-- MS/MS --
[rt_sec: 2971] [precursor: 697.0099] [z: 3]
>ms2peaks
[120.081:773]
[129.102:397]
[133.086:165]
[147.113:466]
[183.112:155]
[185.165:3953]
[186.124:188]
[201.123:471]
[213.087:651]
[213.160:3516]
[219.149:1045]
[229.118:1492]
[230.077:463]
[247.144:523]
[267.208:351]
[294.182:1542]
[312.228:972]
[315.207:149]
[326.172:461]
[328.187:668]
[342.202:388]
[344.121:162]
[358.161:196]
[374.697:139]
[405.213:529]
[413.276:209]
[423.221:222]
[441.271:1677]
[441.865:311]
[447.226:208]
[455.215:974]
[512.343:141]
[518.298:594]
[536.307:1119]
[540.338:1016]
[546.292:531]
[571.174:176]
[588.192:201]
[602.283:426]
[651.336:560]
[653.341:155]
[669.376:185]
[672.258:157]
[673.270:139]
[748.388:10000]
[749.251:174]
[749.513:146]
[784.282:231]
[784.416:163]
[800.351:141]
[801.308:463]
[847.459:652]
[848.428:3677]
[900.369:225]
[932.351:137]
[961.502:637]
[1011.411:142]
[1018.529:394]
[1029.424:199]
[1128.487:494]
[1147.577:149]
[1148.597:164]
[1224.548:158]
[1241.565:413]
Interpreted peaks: 147.113 = y1+, 294.182 = y2+, 423.221 = y3+, 536.307 = y4+, 651.336 = y5+, 326.172 = y5++, 748.388 = y6+, 374.697 = y6++, 847.459 = y7+, 961.502 = y8+, 213.160 = b2+, 312.228 = b3+, 441.271 = b4+, 540.338 = b5+, 669.376 = b6+, 784.416 = b7+, 1241.565 = b11+, 129.102 = y1-H2O+, 405.213 = y3-H2O+, 518.298 = y4-H2O+, 1224.548 = b11-NH3+, 185.165 = a2+, 413.276 = a4+, 512.343 = a5+, 201.123 = int(VE-CO), 213.087 = int(PD), 229.118 = int(VE), 230.077 = int(DN), 328.187 = int(VEV), 342.202 = int(IVE), 344.121 = int(DNN), 358.161 = int(EVE), 455.215 = int(PDLE), 602.283 = int(PDLEF), 120.081 = imm. F
Best match: VIVEVEDNNDNVPDLEFK picked at isotope +1 0.90
Calculated monoisotopic mass: 2087.0059 Da; Explained intensity: 76%; Cleavages seen: 14 of 17; From protein: Protocadherin alpha-4 (PCDHA4, Q9UN74); Position in protein: 336-353; Order taken from the database: V1-I2, N8-D10

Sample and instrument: The sample analysed here came from Homo sapiens. The enzyme used for digestion was trypsin. The method of fragmentation was HCD.